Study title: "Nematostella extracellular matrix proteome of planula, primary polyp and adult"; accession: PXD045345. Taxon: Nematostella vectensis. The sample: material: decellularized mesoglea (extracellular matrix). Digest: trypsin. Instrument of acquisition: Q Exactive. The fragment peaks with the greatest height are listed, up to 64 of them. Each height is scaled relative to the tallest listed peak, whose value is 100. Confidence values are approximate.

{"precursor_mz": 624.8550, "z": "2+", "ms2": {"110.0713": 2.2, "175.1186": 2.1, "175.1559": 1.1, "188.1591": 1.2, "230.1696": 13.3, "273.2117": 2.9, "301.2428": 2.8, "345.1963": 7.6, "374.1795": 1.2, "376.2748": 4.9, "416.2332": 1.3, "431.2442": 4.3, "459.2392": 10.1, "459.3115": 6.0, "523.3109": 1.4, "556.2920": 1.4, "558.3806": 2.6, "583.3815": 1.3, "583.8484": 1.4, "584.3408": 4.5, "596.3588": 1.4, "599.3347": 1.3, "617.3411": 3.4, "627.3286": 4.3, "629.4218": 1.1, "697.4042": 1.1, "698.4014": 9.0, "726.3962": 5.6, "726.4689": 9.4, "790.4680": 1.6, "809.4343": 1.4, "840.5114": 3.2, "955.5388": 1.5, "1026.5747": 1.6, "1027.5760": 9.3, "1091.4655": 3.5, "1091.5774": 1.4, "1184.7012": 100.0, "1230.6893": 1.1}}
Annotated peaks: whole tag = 230.1696; b1 = 345.1963; y1 = 376.2748; a2 = 431.2442; b2 = 459.2392; y2-CH4SO = 459.3115; y2 = 523.3109; b3 = 556.2920; y3-CH4SO = 558.3806; a4 = 599.3347; b4 = 627.3286; y4-CH4SO = 629.4218; a5 = 698.4014; b5 = 726.3962; y5-CH4SO = 726.4689; y5 = 790.4680; b6-CH4SO = 809.4343; y6-CH4SO = 840.5114
Call: [TMT6plex]-DNPAVM[Oxidation]K[TMT6plex]
P(correct): 0.99
Runners-up: -
PTMs: a TMT 6/10/11-plex tag on the N-terminus, oxidation on M6 and a TMT 6/10/11-plex tag on K7; Theoretical neutral mass: 1247.6950 Da; Matched intensity: 38%